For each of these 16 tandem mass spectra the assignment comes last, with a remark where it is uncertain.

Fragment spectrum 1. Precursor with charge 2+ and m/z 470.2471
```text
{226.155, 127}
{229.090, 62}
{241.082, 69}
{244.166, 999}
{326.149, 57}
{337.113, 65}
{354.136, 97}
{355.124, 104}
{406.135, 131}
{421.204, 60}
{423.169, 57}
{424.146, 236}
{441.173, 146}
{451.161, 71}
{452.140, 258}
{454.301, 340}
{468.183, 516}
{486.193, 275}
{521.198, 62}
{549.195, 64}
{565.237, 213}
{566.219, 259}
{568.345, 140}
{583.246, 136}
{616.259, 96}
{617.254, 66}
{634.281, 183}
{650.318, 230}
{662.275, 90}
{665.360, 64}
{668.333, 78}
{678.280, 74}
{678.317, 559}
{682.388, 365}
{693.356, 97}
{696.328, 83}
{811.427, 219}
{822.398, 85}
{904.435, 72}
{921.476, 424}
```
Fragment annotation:
* 244.166 = y2 +PK
* 454.301 = y4 +PI
* 568.345 = y5 +N
* 682.388 = y6 +N
* 811.427 = y7 +E
* 486.193 = b4
* 583.246 = b5 +P
* 696.328 = b6 +I
* 226.155 = y2-H2O
* 665.360 = y6-NH3
* 241.082 = b2-NH3
* 354.136 = b3-H2O
* 355.124 = b3-NH3
* 468.183 = b4-H2O
* 565.237 = b5-H2O
* 566.219 = b5-NH3
* 678.317 = b6-H2O
* 668.333 = a6
* 229.090 = internal NN
Peptide call: QENNPIPK [confident]
Intensity explained: 64%; Backbone bonds with an ion: 6 of 7; Protein: Os01g0178000 protein (P0509B06.2-1, A2ZPW5)

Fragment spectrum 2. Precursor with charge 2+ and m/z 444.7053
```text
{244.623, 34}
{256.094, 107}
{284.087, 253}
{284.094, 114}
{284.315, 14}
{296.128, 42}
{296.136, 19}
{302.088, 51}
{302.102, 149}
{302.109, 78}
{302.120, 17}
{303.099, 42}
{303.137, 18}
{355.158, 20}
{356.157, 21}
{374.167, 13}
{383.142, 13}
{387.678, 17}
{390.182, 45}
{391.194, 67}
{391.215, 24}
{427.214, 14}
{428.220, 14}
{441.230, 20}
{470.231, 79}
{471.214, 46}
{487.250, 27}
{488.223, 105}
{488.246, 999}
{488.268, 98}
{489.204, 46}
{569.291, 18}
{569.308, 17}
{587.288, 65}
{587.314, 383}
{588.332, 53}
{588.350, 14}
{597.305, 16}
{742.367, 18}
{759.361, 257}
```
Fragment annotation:
* 391.194 = y3 +SER
* 488.246 = y4 +P
* 244.623 = y4²⁺
* 587.314 = y5 +V
* 759.361 = y6 +D[Carbamidomethyl]
* 302.102 = b2 +ED[Carbamidomethyl]
* 374.167 = y3-NH3
* 470.231 = y4-H2O
* 471.214 = y4-NH3
* 569.308 = y5-H2O
* 284.087 = b2-H2O
Peptide call: ED[Carbamidomethyl]VPSER [leaning]; or [Carbamidomethyl]-EDVPSER [doubtful]
Localization is not certain.

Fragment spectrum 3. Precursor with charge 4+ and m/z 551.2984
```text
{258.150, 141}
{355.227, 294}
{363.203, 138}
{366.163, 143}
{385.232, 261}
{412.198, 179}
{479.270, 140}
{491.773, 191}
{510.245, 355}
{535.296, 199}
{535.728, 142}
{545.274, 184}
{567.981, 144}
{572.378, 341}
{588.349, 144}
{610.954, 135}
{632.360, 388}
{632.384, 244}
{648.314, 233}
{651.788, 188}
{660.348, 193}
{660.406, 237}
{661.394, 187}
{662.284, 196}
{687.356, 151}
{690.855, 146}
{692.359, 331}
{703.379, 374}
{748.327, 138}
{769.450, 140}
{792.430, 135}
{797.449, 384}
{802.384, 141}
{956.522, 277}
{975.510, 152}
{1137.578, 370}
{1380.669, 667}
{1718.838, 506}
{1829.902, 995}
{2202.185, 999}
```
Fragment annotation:
* 572.378 = y5
* 355.227 = y6²⁺ +H
* 703.379 = y13²⁺
* 797.449 = b7
* 1137.578 = b10 +PNE
* 1380.669 = b13 +ADG
* 1829.902 = b17
* 769.450 = a7
* 2202.185 = precursor
Peptide call: RVGYIAHPNEADGLHAQLLK [tentative]

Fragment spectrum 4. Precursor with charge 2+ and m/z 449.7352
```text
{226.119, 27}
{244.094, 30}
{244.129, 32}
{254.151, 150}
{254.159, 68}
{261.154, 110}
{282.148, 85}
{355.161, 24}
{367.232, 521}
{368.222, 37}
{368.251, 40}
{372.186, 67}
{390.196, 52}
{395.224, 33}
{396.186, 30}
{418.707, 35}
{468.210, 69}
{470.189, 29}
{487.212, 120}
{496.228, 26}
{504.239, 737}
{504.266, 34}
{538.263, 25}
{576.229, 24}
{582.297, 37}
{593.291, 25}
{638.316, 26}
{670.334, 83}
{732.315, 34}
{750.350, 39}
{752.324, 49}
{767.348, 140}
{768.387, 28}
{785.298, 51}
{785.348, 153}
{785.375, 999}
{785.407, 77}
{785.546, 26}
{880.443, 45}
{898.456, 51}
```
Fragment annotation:
* 261.154 = y2 +NK
* 390.196 = y3 +E
* 504.239 = y4 +N
* 785.375 = y7 +D[Dehydrated]AL
* 395.224 = b4
* 638.316 = b6 +NE
* 244.129 = y2-NH3
* 372.186 = y3-H2O
* 487.212 = y4-NH3
* 254.151 = a3
* 367.232 = a4
* 898.456 = precursor
* 244.094 = internal NE
* 396.186 = internal D[Dehydrated]ALN
Peptide call: ID[Dehydrated]ALNENK [fairly confident]
Intensity explained: 69%; Backbone bonds with an ion: 4 of 7; Protein: Beta-lactoglobulin (LGB, P02754)

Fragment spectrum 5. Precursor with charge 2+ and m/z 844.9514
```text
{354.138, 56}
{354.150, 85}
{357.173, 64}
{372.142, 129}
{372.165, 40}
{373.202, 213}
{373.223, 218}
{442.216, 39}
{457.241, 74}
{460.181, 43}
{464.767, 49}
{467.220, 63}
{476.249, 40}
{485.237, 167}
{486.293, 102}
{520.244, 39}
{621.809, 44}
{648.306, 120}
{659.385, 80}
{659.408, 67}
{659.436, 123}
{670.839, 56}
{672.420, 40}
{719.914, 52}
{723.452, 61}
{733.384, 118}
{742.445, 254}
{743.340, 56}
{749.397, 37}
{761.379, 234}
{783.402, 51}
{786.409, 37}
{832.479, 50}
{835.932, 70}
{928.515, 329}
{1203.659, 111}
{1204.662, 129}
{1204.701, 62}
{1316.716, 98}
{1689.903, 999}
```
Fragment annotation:
* 373.202 = y3 +PEK
* 486.293 = y4 +L
* 742.445 = y6 +AK[Carbamidomethyl]
* 928.515 = y7 +W
* 464.767 = y7²⁺
* 1204.662 = y9 +YL
* 659.385 = y10²⁺ +I
* 485.237 = b6
* 648.306 = b7 +Y
* 761.379 = b8 +L
* 1316.716 = b12
* 354.138 = b5-H2O
* 467.220 = b6-H2O
* 457.241 = a6
* 733.384 = a8
* 835.932 = precursor-H2O²⁺
Peptide call: GGEGAIYLWAK[Carbamidomethyl]LPEK [leaning]

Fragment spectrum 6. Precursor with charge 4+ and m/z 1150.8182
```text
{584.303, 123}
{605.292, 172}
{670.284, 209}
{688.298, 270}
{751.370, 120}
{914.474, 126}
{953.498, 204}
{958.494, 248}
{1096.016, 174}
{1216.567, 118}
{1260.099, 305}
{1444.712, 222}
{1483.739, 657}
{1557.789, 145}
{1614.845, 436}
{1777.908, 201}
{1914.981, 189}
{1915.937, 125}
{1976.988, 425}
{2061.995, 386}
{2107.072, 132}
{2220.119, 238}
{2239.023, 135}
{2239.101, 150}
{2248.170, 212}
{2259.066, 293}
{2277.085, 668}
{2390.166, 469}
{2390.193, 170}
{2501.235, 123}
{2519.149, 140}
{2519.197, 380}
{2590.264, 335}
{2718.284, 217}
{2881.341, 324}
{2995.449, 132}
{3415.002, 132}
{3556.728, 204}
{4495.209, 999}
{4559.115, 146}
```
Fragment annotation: none made
Peptide call: unidentified

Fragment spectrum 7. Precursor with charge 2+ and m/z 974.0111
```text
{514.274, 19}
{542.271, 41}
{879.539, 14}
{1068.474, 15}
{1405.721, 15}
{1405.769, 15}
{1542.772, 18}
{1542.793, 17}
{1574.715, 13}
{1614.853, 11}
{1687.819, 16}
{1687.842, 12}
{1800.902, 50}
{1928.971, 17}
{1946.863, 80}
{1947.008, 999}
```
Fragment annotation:
* 879.539 = y8
* 1405.721 = y13
* 1542.793 = y14 +H
* 542.271 = b5
* 1068.474 = b10
* 1574.715 = b15
* 1687.819 = b16 +L
* 1800.902 = b17 +L
* 514.274 = a5
* 1947.008 = precursor
Peptide call: GYIAHPNEADGLHAQLLK [fairly confident]
Intensity explained: 89%; Backbone bonds with an ion: 6 of 17

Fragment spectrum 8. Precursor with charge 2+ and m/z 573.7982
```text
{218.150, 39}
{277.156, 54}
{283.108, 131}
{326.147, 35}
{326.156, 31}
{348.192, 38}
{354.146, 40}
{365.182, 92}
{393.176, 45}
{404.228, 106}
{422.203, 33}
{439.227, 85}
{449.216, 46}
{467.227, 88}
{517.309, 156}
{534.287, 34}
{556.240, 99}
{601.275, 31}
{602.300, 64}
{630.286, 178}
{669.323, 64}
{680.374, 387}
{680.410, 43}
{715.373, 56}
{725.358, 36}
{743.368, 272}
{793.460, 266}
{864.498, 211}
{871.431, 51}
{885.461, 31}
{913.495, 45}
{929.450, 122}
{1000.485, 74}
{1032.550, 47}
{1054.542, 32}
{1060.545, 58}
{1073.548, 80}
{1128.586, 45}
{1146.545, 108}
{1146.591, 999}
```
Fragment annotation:
* 218.150 = y2 +AK
* 404.228 = y3 +W
* 517.309 = y4 +L
* 680.374 = y5 +Y
* 793.460 = y6 +I
* 864.498 = y7 +A
* 1032.550 = y9 +E[Dehydrated]G
* 283.108 = b4
* 354.146 = b5 +A
* 467.227 = b6 +I
* 630.286 = b7 +Y
* 743.368 = b8 +L
* 929.450 = b9 +W
* 1000.485 = b10 +A
* 449.216 = b6-H2O
* 725.358 = b8-H2O
* 326.147 = a5
* 439.227 = a6
* 715.373 = a8
* 1146.591 = precursor
* 277.156 = internal IY
* 348.192 = internal AIY
Peptide call: GGE[Dehydrated]GAIYLWAK [fairly confident]
Intensity explained: 78%; Backbone bonds with an ion: 8 of 10

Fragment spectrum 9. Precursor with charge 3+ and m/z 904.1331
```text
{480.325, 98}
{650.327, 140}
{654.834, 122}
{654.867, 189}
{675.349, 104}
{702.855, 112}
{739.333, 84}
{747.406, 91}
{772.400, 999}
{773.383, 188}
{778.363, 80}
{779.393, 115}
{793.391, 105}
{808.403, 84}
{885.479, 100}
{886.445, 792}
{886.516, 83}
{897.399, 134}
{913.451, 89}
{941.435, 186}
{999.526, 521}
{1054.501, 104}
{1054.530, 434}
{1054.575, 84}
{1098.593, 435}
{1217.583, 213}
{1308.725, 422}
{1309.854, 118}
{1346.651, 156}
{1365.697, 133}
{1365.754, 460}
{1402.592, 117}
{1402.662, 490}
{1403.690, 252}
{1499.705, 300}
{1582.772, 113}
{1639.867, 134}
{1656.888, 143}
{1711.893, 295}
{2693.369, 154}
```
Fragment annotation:
* 675.349 = y5
* 772.400 = y6 +P
* 886.445 = y7 +N
* 999.526 = y8 +L
* 1098.593 = y9 +V
* 1308.725 = y11 +PI
* 654.867 = y11²⁺
* 1365.754 = y12 +G
* 747.406 = y13²⁺ +Q
* 1656.888 = y14 +Y
* 885.479 = y15²⁺ +L
* 650.327 = b5
* 778.363 = b6 +Q
* 941.435 = b7 +Y
* 1054.530 = b8 +L
* 1217.583 = b9 +Y
* 1402.662 = b11 +QG
* 1499.705 = b12 +P
* 1711.893 = b14 +IV
* 1639.867 = y14-NH3
Peptide call: FPQ[Deamidated]YLQYLYQGPIVLNPWDQVK [leaning]; or FPQYLQ[Deamidated]YLYQGPIVLNPWDQVK [doubtful]
Localization is not certain.
Protein: Alpha-S2-casein (CSN1S2, P02663)

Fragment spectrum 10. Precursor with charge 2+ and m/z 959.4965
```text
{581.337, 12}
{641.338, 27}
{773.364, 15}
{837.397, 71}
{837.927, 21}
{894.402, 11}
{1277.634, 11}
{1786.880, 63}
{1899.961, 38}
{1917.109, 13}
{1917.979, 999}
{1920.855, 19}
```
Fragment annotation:
* 581.337 = y5
* 1277.634 = y12
* 641.338 = b6
* 773.364 = b15²⁺
* 837.397 = b16²⁺ +Q
* 1786.880 = b17 +L
* 1917.979 = precursor
Peptide call: VGYIAHPNEADGLHAQLL [fairly confident]
Intensity explained: 92%; Backbone bonds with an ion: 5 of 17

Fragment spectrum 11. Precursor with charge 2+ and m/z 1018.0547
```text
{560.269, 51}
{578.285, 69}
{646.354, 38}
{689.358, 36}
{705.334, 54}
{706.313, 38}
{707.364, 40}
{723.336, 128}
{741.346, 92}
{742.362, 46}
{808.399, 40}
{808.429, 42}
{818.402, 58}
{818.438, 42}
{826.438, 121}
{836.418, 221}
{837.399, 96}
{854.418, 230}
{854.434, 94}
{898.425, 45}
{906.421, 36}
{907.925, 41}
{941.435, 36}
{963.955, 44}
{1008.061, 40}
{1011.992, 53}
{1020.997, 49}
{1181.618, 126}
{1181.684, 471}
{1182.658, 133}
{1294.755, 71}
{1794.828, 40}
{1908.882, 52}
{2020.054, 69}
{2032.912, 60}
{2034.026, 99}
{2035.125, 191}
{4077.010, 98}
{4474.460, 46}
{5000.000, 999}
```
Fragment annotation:
* 1181.684 = y10
* 578.285 = b5
* 741.346 = b6 +Y
* 854.434 = b7 +L
* 560.269 = b5-H2O
* 723.336 = b6-H2O
* 836.418 = b7-H2O
* 826.438 = a7
Peptide call: FETLSYLPPLTVE[Carbamidomethyl]DLLK [doubtful]; or FETLSYLPPLTVED[Carbamidomethyl]LLK [doubtful]
Localization is not certain.

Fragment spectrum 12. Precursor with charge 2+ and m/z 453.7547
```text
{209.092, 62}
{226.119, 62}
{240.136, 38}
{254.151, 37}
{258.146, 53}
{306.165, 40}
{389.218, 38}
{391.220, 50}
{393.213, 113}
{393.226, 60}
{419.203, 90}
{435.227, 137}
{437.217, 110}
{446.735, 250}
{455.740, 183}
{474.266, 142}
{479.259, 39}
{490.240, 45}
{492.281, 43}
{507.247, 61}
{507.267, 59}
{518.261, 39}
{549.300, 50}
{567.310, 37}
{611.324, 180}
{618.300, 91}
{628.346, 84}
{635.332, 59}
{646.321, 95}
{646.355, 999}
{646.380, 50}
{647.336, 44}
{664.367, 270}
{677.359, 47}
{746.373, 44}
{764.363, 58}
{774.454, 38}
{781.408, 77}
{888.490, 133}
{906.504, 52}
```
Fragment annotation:
* 567.310 = y5
* 664.367 = y6 +P
* 393.213 = y3-H2O
* 492.281 = y4-H2O
* 549.300 = y5-H2O
* 646.355 = y6-H2O
* 647.336 = y6-NH3
* 774.454 = y7-H2O
* 226.119 = b2-NH3
* 479.259 = b5-NH3
* 240.136 = b5-NH3²⁺
* 906.504 = precursor
* 254.151 = internal PGV
* 518.261 = internal PGVYT
Peptide call: [Carbamidomethyl]-GKPGVYTK [doubtful]; or GK[Carbamidomethyl]PGVYTK [doubtful]
Localization is not certain.

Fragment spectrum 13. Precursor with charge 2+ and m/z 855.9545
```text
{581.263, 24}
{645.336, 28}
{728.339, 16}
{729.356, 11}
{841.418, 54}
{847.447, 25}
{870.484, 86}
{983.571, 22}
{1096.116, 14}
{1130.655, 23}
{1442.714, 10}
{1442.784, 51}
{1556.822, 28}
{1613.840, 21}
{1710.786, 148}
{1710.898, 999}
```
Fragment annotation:
* 645.336 = y5
* 870.484 = y7 +PK
* 983.571 = y8 +I
* 1442.784 = y13
* 1556.822 = y14 +N
* 1613.840 = y15 +G
* 581.263 = b7
* 728.339 = b8 +F
* 841.418 = b9 +I
* 847.447 = precursor-NH3²⁺
* 1710.898 = precursor
Peptide call: PGNPSGAFIPKPMLER [fairly confident]
Intensity explained: 87%; Backbone bonds with an ion: 7 of 15; Protein: Os01g0178000 protein (P0509B06.2-1, A2ZPW5)

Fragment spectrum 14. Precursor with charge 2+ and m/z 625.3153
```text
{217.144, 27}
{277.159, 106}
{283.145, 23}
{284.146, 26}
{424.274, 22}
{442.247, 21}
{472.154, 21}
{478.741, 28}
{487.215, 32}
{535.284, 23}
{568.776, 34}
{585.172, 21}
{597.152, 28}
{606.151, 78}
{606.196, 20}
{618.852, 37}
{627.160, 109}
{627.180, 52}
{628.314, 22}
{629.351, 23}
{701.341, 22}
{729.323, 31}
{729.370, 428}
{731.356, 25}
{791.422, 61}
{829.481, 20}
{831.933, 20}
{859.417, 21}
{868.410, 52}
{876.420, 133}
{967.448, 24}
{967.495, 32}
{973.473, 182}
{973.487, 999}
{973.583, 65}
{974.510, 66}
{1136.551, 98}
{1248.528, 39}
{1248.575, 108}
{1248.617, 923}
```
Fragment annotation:
* 442.247 = y4
* 628.314 = y5 +W
* 729.370 = y6 +T
* 876.420 = y7 +F
* 973.487 = y8 +P
* 1136.551 = y9 +Y
* 568.776 = y9²⁺
* 277.159 = b2 +LY
* 859.417 = y7-NH3
* 478.741 = y8-NH3²⁺
Peptide call: LYPFTWD[Dehydrated]AVR [leaning]

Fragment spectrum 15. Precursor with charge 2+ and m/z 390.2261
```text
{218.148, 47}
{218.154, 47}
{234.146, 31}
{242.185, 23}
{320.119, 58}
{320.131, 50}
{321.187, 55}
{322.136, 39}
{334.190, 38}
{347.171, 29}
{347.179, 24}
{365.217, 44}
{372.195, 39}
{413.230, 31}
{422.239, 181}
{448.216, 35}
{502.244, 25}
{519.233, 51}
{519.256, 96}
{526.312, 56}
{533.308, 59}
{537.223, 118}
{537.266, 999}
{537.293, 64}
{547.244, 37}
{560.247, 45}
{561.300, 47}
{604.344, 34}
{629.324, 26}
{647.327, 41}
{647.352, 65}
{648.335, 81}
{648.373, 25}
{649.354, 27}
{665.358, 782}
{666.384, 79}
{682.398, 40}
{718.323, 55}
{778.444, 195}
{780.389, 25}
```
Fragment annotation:
* 218.148 = y2 +AK
* 365.217 = y3 +F
* 422.239 = y4 +G
* 537.266 = y5 +D
* 665.358 = y6 +K
* 242.185 = b2 +LK
* 561.300 = b5 +DGF
* 519.256 = y5-H2O
* 647.352 = y6-H2O
* 648.335 = y6-NH3
* 533.308 = a5
* 778.444 = precursor
* 448.216 = internal KDGF
Peptide call: LKDGFAK with an M+1 precursor [confident]
Intensity explained: 69%; Backbone bonds with an ion: 5 of 6

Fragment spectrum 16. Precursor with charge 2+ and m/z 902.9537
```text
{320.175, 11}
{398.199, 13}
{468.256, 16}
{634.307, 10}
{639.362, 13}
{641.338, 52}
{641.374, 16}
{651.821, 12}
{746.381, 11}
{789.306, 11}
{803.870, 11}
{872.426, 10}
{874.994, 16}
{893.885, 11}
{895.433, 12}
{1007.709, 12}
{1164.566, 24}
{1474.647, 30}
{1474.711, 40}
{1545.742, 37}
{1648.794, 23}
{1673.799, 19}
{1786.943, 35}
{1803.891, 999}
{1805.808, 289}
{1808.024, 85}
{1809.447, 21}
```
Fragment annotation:
* 468.256 = y4
* 1164.566 = y11
* 1648.794 = y15
* 641.338 = b6
* 1474.711 = b14
* 1545.742 = b15 +A
* 1673.799 = b16 +Q
Peptide call: VGYIAHPNEADGLHAQL [fairly confident]
Intensity explained: 11%; Backbone bonds with an ion: 6 of 16

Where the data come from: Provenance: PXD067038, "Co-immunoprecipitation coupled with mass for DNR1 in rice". The sample originates from Oryza sativa. The study seeks protein interactors of DNR1, a rice factor regulating nitrogen use efficiency. DNR1-Flag was immunoprecipitated from transgenic rice lines and co-purified proteins were identified by mass spectrometry. Sample conditions: strain: Zhonghua 11; genotype: pAct::DNR1-Flag transgenic; treatment: anti-Flag co-immunoprecipitation of DNR1-Flag; extract: anti-Flag immunoprecipitate, gel band. Protein digestion was performed with trypsin. Spectra from autoflex, fragmentation method CID.